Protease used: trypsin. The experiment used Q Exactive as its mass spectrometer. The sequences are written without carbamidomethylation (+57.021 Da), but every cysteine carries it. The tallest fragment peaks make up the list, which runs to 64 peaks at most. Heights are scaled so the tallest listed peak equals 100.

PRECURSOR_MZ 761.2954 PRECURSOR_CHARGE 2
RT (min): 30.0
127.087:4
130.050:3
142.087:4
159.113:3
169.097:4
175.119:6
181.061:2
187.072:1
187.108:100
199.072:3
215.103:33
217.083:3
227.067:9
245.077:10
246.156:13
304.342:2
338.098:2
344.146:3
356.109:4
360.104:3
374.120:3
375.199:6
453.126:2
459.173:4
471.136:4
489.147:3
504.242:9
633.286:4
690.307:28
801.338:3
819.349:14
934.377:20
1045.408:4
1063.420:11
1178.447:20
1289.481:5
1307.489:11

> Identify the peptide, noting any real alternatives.
DVEDEDEGEEEAR
Certainty: very strong, 99%
Lower-ranked matches: none found

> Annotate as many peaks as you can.
175.119 = y1, 187.072 = int EG, 187.108 = a2, 215.103 = b2, 217.083 = int ED-CO, 227.067 = int ED-H2O, 245.077 = int ED, 246.156 = y2, 344.146 = b3, 356.109 = int EDE-H2O, 360.104 = int DED, 374.120 = int EDE, 375.199 = y3, 459.173 = b4, 489.147 = int EDED, 504.242 = y4, 633.286 = y5, 690.307 = y6, 801.338 = y7-H2O, 819.349 = y7, 934.377 = y8, 1045.408 = y9-H2O, 1063.420 = y9, 1178.447 = y10, 1289.481 = y11-H2O, 1307.489 = y11

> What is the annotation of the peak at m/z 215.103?
Assignment for m/z 215.103: b2, i.e. the first 2 residues (DV), charge 1+.

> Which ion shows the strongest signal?
For m/z 187.108, the assignment is a2: the first 2 residues (DV), charge 1+, minus CO.

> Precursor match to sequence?
The calculated m/z comes out at 761.2948, for an error of +0.8 ppm.

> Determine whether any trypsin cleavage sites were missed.
Missed cleavages: none.